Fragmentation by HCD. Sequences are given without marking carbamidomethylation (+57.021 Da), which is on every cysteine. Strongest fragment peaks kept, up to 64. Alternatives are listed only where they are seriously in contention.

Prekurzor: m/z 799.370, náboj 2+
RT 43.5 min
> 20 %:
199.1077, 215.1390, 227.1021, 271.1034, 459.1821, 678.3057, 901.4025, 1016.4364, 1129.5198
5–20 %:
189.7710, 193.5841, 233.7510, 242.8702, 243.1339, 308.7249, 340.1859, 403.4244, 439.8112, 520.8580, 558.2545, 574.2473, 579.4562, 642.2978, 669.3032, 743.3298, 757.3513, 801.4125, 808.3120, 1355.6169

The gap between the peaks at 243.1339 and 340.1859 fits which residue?
The gap is 97.0520, which matches proline (P), residue mass 97.0528.

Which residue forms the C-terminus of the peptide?
D = aspartate.

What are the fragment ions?
y2 +HD (271.1034); y4 +TS (459.1821); y5 +V (558.2545); y7 +AQ (757.3513); y9 +GS (901.4025); y10 +D (1016.4364); y11 +L (1129.5198); y13 +PE (1355.6169); y13 2+ (678.3057); b2 +IE (243.1339); b3 +P (340.1859); y13-H2O 2+ (669.3032); a2 (215.1390); int(EP-CO) (199.1077); int(EP) (227.1021)

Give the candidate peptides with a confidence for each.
{"IEPELDGSAQVTSHD": "99%"}

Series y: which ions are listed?
y2, y4, y5, y7, y9, y10, y11 and y13.

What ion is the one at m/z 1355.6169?
It is y13 at m/z 1355.6169: the last 13 residues (PELDGSAQVTSHD), charge 1+.

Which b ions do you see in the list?
b2 and b3.

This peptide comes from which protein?
Glucose-6-phosphate isomerase (GPI, P06744), residues 525 to 539.